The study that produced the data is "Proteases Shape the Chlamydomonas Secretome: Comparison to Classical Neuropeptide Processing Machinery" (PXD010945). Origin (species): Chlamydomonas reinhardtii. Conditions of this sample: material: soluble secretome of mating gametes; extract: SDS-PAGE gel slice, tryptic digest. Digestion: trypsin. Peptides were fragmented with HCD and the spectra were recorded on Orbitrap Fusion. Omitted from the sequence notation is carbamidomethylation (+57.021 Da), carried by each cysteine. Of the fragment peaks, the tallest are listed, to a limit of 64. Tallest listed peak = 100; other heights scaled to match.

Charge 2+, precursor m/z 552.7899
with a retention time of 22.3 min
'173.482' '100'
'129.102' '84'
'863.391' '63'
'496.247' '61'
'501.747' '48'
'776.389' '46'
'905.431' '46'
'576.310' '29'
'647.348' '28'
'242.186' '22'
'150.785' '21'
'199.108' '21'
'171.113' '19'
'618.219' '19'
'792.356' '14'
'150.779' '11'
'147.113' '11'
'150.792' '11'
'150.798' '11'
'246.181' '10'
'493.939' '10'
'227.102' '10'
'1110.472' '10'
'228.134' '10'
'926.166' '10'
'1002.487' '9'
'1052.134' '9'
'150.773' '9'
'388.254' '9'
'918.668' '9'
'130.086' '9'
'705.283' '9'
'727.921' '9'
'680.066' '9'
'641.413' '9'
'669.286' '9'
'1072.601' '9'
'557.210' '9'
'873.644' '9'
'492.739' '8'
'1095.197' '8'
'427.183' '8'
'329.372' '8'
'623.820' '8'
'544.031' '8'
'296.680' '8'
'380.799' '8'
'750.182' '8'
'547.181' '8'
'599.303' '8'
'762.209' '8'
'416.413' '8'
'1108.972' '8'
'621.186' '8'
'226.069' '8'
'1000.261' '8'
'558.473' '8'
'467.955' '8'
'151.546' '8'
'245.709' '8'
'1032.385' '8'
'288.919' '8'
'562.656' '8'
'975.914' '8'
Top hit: LKADCEAAVK
Estimated probability: 99%
Modifications: only the fixed ones
Calculated monoisotopic mass: 1103.5645 Da
Mass error: +0.7 ppm
Explained intensity: 27%
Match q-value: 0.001
Species: Chlamydomonas reinhardtii
Order not fixed by the main ion series: D4-E6
Labelled peaks:
- y1-H2O, 129.102
- y1-NH3, 130.086
- y1, 147.113
- b2, 242.186
- y2, 246.181
- y4, 388.254
- y9++, 496.247
- y7, 792.356
- y8, 863.391
Probable second peptide in the scan: TPEEASVNTR, 2+, precursor 552.27. Ions: b2 199.108, y5 576.310, y6 647.348, y7 776.389, y8 905.431, y9 1002.487